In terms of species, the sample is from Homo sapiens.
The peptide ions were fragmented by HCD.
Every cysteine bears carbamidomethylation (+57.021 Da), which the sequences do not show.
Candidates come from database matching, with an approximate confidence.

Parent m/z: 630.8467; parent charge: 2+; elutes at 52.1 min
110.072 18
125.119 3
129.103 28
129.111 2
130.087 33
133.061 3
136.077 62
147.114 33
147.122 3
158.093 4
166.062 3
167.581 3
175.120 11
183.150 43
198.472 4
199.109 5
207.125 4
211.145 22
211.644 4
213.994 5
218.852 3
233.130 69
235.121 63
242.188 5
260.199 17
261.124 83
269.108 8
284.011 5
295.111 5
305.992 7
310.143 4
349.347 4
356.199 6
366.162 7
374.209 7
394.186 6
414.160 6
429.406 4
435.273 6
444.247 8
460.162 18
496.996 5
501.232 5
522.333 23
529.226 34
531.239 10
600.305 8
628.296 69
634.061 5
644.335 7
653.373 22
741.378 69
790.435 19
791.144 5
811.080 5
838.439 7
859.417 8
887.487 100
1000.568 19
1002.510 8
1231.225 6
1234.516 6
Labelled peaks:
147.114 → y1
260.199 → y2
522.333 → y4
653.373 → y5
790.435 → y6
887.487 → y7
444.247 → y7 2+
1000.568 → y8
261.124 → b2
374.209 → b3
129.103 → y1-H2O
130.087 → y1-NH3
242.188 → y2-H2O
356.199 → b3-H2O
233.130 → a2
183.150 → int PL-CO
207.125 → int PH-CO
211.145 → int PL
235.121 → int PH
269.108 → int HM
295.111 → int MY
366.162 → int PHM
529.226 → int PHMY
531.239 → int HMYV
628.296 → int PHMYV
741.378 → int PHMYVI
110.072 → Imm-H
136.077 → Imm-Y
Potential peptides:
  YPLPHMYVIK: 99%
Modifications: none
Elemental formula: C62H93N13O13S
Error: +4.1 ppm
Protein: Succinate dehydrogenase [ubiquinone] iron-sulfur subunit, mitochondrial (SDHB, P21912)
Species: Homo sapiens
Precursor neutral mass: 1259.679 Da
Order not shown by the fragments: Y1-P2, Y7-V8